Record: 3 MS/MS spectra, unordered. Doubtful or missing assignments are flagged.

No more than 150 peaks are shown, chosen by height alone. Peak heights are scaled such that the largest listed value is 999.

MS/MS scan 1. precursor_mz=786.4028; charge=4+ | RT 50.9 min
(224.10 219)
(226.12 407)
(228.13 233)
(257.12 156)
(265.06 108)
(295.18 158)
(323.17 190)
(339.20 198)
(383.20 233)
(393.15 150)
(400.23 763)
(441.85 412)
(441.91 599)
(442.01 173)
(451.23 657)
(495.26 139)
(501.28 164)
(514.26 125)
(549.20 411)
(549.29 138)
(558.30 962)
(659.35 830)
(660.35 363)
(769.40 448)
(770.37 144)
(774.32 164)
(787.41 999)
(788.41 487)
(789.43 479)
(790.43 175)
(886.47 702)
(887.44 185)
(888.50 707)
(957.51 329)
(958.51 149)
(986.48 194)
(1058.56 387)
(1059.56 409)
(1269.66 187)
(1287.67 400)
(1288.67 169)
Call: S(ph)PGVQPQLVLGGAAQTASLGTATAVQTGTPQR (confidence 85%)
Annotated peaks:
  224.10 b3-H3PO4
  226.12 int QP
  228.13 int VQ
  257.12 int GGAA
  265.06 b2
  323.17 b4-H3PO4
  339.20 int PQL
  383.20 y3-NH3
  400.23 y3
  451.23 b5-H3PO4
  501.28 y4
  549.20 b5
  558.30 y5
  659.35 y6
  660.35 y6 iso1
  769.40 y7-H2O
  770.37 y7-NH3
  774.32 b7
  789.43 b8-H3PO4
  790.43 b8-H3PO4 iso1
  886.47 y8
  888.50 b9-H3PO4
  957.51 y9
  958.51 y9 iso1
  986.48 b9
  1058.56 y10
  1059.56 y10 iso1
  1269.66 y13-H2O
  1287.67 y13
  1288.67 y13 iso1

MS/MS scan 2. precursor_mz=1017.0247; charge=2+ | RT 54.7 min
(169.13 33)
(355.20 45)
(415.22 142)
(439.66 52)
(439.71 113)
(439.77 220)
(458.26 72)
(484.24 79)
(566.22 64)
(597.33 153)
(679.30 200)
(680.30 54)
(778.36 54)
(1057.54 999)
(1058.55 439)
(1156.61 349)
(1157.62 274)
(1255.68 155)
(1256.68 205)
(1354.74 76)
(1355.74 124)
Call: TAIEC(triox)LVVVPVSQASANQR (confidence 40%)
Annotated peaks:
  415.22 b4
  566.22 b5
  679.30 b6
  680.30 b6 iso1
  778.36 b7
  1057.54 y10
  1058.55 y10 iso1
  1156.61 y11
  1157.62 y11 iso1
  1255.68 y12
  1256.68 y12 iso1
  1354.74 y13
  1355.74 y13 iso1

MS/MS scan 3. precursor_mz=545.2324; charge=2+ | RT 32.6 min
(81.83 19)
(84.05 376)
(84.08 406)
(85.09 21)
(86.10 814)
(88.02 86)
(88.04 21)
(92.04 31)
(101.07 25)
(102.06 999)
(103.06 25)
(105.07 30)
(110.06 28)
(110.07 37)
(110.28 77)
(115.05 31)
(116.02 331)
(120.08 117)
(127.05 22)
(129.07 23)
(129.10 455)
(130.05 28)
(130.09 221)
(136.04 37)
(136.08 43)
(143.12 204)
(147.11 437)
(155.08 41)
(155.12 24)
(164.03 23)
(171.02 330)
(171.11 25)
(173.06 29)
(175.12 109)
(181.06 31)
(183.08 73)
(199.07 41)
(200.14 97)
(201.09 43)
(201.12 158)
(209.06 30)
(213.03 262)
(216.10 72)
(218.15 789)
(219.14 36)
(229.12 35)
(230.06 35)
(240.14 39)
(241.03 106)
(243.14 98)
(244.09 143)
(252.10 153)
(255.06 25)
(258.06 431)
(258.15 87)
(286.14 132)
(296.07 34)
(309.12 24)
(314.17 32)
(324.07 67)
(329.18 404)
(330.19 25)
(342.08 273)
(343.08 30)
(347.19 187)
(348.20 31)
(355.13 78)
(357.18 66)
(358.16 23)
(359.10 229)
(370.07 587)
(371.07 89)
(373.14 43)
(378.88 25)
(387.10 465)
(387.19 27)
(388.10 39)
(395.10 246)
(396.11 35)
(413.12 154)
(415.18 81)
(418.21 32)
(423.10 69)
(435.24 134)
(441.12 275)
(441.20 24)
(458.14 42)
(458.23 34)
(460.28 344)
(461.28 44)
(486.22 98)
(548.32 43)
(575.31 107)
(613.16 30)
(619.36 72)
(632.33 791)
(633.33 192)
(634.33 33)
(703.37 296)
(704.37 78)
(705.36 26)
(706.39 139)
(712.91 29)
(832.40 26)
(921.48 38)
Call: C(cam)N(-nh3)EAGDIEAK (confidence 90%)
Annotated peaks:
  84.05 immonium E-H2O
  84.08 immonium K-NH3
  85.09 immonium K-NH3 iso1
  86.10 immonium L/I
  88.04 immonium D
  101.07 int AG-CO
  102.06 immonium E
  103.06 immonium E iso1
  129.07 int AG
  129.10 y1-H2O
  130.09 y1-NH3
  147.11 y1
  173.06 int GD
  183.08 int EA-H2O
  200.14 y2-H2O
  201.09 int EA
  201.12 y2-NH3
  218.15 y2
  229.12 int DI
  230.06 a2
  241.03 b2-NH3
  243.14 int IE
  244.09 int AGD
  258.06 b2
  286.14 int GDI
  314.17 int IEA
  329.18 y3-H2O
  330.19 y3-H2O iso1
  347.19 y3
  348.20 y3 iso1
  355.13 int N(-nh3)EAG
  357.18 int AGDI
  358.16 int DIE
  359.10 a3
  370.07 b3-NH3
  371.07 b3-NH3 iso1
  373.14 int EAGD
  387.10 b3
  388.10 b3 iso1
  415.18 int GDIE
  458.14 b4
  460.28 y4
  461.28 y4 iso1
  575.31 y5
  613.16 b6-NH3
  632.33 y6
  633.33 y6 iso1
  634.33 y6 iso2
  703.37 y7
  704.37 y7 iso1
  832.40 y8

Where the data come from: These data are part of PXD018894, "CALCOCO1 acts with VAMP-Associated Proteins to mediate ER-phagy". The material is from Homo sapiens. Sample conditions: strain: Flp-In T-REx HEK293; material: cell lysate; genotype: stable expression of EGFP-CALCOCO1; treatment: bait: EGFP-CALCOCO1; extract: GFP immunoprecipitate. Proteins were cut into peptides with trypsin. The peptide ions were fragmented by HCD; the mass spectrometer was Q Exactive.